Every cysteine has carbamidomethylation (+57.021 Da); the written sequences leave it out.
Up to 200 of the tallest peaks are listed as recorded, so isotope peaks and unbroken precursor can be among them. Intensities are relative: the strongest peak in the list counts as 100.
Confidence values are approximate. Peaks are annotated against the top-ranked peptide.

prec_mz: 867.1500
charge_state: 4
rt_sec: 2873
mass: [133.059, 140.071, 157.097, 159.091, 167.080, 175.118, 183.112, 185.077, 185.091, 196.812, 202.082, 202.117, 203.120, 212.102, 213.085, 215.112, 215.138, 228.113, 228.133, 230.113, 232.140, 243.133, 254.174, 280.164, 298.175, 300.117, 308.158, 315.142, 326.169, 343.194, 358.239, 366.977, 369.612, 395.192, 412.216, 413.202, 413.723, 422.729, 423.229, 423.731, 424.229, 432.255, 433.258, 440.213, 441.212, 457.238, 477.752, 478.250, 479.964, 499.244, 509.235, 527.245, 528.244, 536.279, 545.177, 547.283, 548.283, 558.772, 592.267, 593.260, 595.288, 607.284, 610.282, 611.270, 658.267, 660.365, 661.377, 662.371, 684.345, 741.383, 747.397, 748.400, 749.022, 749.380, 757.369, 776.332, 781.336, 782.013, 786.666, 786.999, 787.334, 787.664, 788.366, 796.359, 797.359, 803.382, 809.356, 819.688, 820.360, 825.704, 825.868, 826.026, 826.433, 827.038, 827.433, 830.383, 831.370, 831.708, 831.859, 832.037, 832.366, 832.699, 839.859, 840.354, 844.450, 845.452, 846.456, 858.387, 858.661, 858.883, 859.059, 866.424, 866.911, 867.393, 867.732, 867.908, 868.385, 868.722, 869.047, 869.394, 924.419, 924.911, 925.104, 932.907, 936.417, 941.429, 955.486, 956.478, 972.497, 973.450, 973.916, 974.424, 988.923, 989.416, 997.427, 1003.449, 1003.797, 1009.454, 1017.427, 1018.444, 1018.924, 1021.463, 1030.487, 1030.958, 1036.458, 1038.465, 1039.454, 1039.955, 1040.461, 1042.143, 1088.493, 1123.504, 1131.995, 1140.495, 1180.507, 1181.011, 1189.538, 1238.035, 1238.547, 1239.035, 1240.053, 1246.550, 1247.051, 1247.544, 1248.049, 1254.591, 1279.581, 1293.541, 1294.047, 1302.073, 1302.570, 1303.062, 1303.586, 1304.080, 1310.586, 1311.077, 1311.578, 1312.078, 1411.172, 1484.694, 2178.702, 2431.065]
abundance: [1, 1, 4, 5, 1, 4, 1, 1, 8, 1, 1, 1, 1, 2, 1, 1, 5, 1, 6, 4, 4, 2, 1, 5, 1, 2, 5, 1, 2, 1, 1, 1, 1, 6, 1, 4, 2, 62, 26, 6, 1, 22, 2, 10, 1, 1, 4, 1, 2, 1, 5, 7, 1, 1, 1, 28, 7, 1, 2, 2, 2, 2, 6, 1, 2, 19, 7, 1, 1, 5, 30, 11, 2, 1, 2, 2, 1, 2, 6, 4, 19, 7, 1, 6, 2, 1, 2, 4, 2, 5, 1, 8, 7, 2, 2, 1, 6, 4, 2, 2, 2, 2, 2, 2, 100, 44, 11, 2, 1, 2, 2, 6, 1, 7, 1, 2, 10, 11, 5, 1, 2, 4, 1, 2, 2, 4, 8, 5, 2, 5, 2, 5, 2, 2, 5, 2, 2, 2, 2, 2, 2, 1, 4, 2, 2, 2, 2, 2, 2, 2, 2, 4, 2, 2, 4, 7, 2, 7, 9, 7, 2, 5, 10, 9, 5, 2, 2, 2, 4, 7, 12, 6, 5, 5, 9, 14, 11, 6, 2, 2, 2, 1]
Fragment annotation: 844.45 is y8+, 422.73 is y8++, 845.45 is y8+ isotope, 747.40 is y7+, 547.28 is y5+, 423.23 is y8++ isotope, 432.26 is y4+, 660.37 is y6+, 1302.57 is b23-NH3++, 748.40 is y7+ isotope, 846.46 is y8+ 2nd isotope, 1247.05 is b22++, 440.21 is b4-NH3+, 1247.54 is b22++ isotope, 185.09 is int(PS), 955.49 is y9-NH3+, 527.25 is b5-NH3+, 1302.07 is b23-H2O++, 826.43 is y8-H2O+, 548.28 is y5+ isotope, 228.13 is int(LN), 1303.06 is b23-NH3++ isotope, 423.73 is y8++ 2nd isotope, 973.45 is b26+++, 1248.05 is b22++ 2nd isotope, 159.09 is imm. W, 215.14 is int(TL), 280.16 is int(PSL-H2O), 413.20 is int(PSLD), 157.10 is int(PS-CO), 1030.49 is b18-NH3++, 232.14 is y2+, 175.12 is y1+, 477.75 is y9-H2O++, 230.11 is b2+, 433.26 is y4+ isotope, 1189.54 is b21++, 827.43 is y8-H2O+ isotope, 326.17 is b3-NH3+, 413.72 is y8-H2O++, 1484.69 is y14-NH3+, 212.10 is b2-H2O+, 298.18 is int(PSL), 866.91 is p++++, 343.19 is b3+, 315.14 is int(WQ), 478.25 is y9-H2O++ isotope, 167.08 is int(PS-H2O), 457.24 is b4+, 202.08 is int(NS), 424.23 is y8++ 3rd isotope, 441.21 is b4-NH3+ isotope, 528.24 is b5-NH3+ isotope, 202.12 is a2+, 213.09 is b2-NH3+, 215.11 is y2-NH3+
Match: QTLNSTWQGTDLMHNHVLADDDQPSLDSLGR at M+1
Confidence: 60%
Alternatives: QTLNSTWQGTDLMHNHVLADDDQ(+0.98)PSLDSLGR 20%
The extra dalton could be deamidation or an isotope peak.
Neutral mass: 3464.571 Da (M+1 peak)

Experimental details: Organism(s): Homo sapiens. Digestion of the proteins employed trypsin. Which fragmentation method? HCD.